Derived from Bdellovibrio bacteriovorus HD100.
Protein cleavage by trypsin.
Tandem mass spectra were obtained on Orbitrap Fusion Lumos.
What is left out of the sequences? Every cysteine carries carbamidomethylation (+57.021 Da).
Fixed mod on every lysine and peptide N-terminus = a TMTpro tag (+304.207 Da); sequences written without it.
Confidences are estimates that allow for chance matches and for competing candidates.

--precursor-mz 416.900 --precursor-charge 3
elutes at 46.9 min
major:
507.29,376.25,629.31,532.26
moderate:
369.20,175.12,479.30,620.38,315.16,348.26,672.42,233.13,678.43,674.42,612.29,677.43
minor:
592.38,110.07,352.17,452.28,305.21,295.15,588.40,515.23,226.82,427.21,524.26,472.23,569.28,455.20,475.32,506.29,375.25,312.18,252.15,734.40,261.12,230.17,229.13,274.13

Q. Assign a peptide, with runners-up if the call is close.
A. AMIPYGHR (99%)

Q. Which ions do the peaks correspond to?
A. [(110.07, "immonium H"), (175.12, "y1"), (233.13, "PY-CO internal"), (261.12, "PY internal"), (295.15, "y2-NH3"), (305.21, "tag ion"), (312.18, "y2"), (315.16, "y5²⁺"), (348.26, "a1"), (352.17, "y3-NH3"), (369.20, "y3"), (376.25, "b1"), (455.20, "PYGH internal"), (479.30, "a2"), (507.29, "b2"), (515.23, "y4-NH3"), (532.26, "y4"), (592.38, "a3"), (612.29, "y5-NH3"), (620.38, "b3"), (629.31, "y5")]